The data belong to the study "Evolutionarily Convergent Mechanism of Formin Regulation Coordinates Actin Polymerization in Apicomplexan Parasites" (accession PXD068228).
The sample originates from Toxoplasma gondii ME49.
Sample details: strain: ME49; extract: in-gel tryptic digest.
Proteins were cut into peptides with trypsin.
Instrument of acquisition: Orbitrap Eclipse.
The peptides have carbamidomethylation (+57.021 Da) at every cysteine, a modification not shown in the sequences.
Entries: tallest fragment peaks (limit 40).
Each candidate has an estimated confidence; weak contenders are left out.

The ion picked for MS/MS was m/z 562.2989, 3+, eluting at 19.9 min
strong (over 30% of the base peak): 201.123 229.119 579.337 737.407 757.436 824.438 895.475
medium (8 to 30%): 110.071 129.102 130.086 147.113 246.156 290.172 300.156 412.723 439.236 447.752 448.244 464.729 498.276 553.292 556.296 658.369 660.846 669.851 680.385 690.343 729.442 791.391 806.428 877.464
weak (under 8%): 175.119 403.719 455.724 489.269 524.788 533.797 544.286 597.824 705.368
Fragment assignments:
y1: 147.113
y7: 690.343
y8: 791.391
y9²⁺: 464.729
b6: 658.369
b7: 757.436
b8²⁺: 447.752
b9²⁺: 498.276
b10²⁺: 533.797
b11²⁺: 597.824
b13²⁺: 669.851
b14²⁺: 705.368
y1-H2O: 129.102
y1-NH3: 130.086
y9-H2O²⁺: 455.724
b3-H2O²⁺: 175.119
b8-NH3: 877.464
b8-NH3²⁺: 439.236
b9-H2O²⁺: 489.269
b10-H2O²⁺: 524.788
b13-H2O²⁺: 660.846
a7: 729.442
precursor-H2O³⁺: 556.296
imm. H: 110.071
Top candidate: RPLFSGVHTAQSGAEK
Confidence in the match: almost certain
Alternatives: none
Modifications: none; Molecular formula: C73H117N23O23; Precursor error: +3.3 ppm; Backbone bonds with an ion: 9 of 15; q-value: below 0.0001; Source protein: Leucine rich repeat-containing protein (TGME49_294930, A0A125YW80); Protein positions: 119-134; Taxon: Toxoplasma gondii; Neutral mass: 1683.875 Da; Residues the ladder does not order: R1-G6, S12-G13